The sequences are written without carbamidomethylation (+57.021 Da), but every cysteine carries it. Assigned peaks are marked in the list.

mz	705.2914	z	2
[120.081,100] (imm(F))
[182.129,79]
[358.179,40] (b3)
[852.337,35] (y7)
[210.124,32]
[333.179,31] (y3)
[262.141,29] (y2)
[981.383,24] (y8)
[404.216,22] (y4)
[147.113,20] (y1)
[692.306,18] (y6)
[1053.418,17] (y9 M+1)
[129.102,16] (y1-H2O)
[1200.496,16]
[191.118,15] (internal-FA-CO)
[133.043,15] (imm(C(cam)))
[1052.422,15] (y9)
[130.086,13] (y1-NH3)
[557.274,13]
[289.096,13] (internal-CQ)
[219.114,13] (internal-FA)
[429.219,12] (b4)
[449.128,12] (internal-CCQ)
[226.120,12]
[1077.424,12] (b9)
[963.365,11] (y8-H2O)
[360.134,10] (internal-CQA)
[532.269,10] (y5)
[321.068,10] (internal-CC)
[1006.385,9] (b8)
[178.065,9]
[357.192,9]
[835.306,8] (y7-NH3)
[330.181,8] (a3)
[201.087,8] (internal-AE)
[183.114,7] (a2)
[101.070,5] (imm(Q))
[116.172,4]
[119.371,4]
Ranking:
1) (-17.03)-QVFAECCQAADK | 99%
Formula: C58H88N16O21S2; Calculated mass: 1408.5751 Da; Mass error: -4.9 ppm; Cleavages seen: 9 of 11; Source protein: Albumin (ALB, A0A6J2DJK1); Location: 187-198; Measured neutral mass: 1408.568 Da; Order taken from the database: Q1-F3

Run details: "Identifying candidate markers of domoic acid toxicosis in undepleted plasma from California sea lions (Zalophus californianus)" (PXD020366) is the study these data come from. The sample analysed here came from Zalophus californianus. The sample: material: plasma, undepleted. The sample was digested using trypsin. Measurements were performed with Orbitrap Fusion Lumos as the instrument.